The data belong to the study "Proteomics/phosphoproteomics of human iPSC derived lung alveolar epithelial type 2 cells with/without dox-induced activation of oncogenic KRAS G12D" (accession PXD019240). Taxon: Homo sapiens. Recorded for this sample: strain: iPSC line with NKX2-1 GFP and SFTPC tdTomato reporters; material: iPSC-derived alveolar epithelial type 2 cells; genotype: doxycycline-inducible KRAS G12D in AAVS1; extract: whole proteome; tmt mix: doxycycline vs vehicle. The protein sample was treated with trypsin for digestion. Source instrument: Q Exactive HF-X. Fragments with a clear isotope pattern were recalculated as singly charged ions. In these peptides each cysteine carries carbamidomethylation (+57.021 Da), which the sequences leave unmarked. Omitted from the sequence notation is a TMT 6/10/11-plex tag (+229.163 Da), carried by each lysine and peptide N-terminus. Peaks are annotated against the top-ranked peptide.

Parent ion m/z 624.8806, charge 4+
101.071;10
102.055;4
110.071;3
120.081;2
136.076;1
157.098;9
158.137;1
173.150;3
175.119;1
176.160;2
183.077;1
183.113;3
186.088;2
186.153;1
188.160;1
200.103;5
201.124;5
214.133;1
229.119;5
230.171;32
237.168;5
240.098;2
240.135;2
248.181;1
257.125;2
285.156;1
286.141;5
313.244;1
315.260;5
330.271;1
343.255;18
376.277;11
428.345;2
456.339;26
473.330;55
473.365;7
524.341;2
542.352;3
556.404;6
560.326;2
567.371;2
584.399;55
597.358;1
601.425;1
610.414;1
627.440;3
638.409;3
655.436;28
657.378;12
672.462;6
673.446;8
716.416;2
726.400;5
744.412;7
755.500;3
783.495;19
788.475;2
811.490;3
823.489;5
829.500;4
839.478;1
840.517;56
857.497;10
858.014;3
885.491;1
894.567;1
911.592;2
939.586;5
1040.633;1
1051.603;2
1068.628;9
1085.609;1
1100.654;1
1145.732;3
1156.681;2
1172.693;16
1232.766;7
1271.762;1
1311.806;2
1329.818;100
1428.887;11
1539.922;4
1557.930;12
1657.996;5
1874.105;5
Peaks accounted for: imm(Q) = 101.071, imm(E) = 102.055, int. GV = 157.098, int. SL-18 = 183.113, int. QG = 186.088, int. QA = 200.103, int. SL = 201.124, int. VE = 229.119, cleaved tag = 230.171, y2(2+) = 237.168, int. AQG = 257.125, int. QGV = 285.156, int. GVE = 286.141, a1 = 315.260, b1 = 343.255, y1 = 376.277, a2 = 428.345, b2 = 456.339, y2 = 473.330, int. PSK-18 = 524.341, int. PSK = 542.352, a3 = 556.404, int. SKD = 560.326, b3-17 = 567.371, b3 = 584.399, a4 = 627.440, b4-17 = 638.409, b4 = 655.436, int. PSKD = 657.378, y4 = 673.446, int. PSKDS = 744.412, a5 = 755.500, b5 = 783.495, y5 = 788.475, b6-17 = 823.489, b6 = 840.517, int. PSKDSL = 857.497, a7 = 911.592, b7 = 939.586, a8 = 1040.633, b8-17 = 1051.603, b8 = 1068.628, y6 = 1145.732, y7 = 1232.766, y8-18 = 1311.806, y8 = 1329.818, y9 = 1428.887, y10-18 = 1539.922, y10 = 1557.930
Top candidate: LLQAQGVEVPSKDSLPK (0.99)
Calculated monoisotopic mass: 2495.4932 Da; Precursor mass error: +0.1 ppm; Intensity explained: 86%; Cleavages seen: 15 of 16; Species: Homo sapiens; Order taken from the database: S14-L15